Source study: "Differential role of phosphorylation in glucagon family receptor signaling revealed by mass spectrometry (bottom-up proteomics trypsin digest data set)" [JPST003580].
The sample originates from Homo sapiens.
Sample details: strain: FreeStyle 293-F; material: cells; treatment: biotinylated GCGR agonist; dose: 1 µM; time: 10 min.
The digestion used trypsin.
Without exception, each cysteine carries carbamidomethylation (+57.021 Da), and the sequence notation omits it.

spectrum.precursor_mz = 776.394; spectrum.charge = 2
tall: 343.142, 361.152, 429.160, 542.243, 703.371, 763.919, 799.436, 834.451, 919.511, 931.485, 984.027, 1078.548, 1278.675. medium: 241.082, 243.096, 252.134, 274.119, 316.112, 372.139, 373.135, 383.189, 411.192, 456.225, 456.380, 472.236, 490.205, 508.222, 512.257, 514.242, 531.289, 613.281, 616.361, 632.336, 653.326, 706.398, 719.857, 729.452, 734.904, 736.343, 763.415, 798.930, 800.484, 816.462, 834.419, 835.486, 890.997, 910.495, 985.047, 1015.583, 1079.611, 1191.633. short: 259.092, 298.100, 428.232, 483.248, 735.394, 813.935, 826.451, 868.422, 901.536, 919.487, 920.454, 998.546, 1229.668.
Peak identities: y4 = 531.29 | y5 +T = 632.34 | y6 +A = 703.37 | y7 +I = 816.46 | y8 +D = 931.49 | y9 +F = 1078.55 | y10 +I = 1191.63 | y11 +S = 1278.68 | y12²⁺ +C = 719.86 | b2 +IC = 274.12 | b3 +S = 361.15 | b6 +IFD = 736.34 | b8 +IA = 920.45 | y7-NH3 = 799.44 | b3-H2O = 343.14 | b4-H2O = 456.23 | internal-CSIF = 508.22
Putative IDs:
#1 ICSIFDIATELNR, probability 99%
Mods: only the fixed ones
Molecular formula: C67H110N18O22S
Theoretical neutral mass: 1550.7763 Da
Bonds covered: 9 of 12
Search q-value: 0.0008
Protein: Lipoamide acyltransferase component of branched-chain alpha-keto acid dehydrogenase complex, mitochondrial (DBT, P11182)
Protein positions: 364-376
Taxon: Homo sapiens
Neutral mass: 1550.773 Da
Termini: one end was not made by the enzyme
Residues the ladder does not order: E10-R13